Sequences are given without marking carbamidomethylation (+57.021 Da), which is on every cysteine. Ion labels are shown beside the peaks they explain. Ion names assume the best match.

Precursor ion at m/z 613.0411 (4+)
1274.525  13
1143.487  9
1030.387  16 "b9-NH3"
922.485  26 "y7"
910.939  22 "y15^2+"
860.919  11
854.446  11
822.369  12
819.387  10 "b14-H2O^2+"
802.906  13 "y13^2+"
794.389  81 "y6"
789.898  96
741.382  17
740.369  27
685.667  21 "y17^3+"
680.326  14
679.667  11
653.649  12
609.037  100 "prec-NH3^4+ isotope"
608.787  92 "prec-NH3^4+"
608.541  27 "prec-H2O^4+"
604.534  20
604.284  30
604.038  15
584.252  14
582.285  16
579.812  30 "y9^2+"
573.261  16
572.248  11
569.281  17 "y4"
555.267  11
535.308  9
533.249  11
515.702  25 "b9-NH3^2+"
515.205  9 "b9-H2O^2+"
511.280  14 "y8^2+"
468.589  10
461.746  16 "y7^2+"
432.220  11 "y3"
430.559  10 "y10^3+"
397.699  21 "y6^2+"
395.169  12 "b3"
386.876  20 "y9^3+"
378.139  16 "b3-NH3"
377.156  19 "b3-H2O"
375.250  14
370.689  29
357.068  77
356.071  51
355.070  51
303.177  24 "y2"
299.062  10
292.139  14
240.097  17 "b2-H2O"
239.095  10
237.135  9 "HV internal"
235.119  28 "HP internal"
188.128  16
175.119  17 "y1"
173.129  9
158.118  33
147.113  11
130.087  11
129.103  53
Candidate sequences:
- QEHPHTDSDLMHVKPQHEQR 0.99
Mods: none; Elemental formula: C102H157N35O34S; Mass error: +0.0 ppm; Matched intensity: 48%; Backbone bonds with an ion: 12 of 19; Source protein: Lymphoid enhancer-binding factor 1 (LEF1, Q9UJU2); Position in protein: 270-289; Taxon: Homo sapiens; Order taken from the database: Q1-H3, P4-H5, T6-D7, S8-L10, P15-Q16

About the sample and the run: The sample under study is from Homo sapiens. Sample details: run type: fraction series; strain: HEK293; material: cells; dose: 250 µg peptide; fraction: 05. Cleaved with trypsin. Fragmentation used: HCD.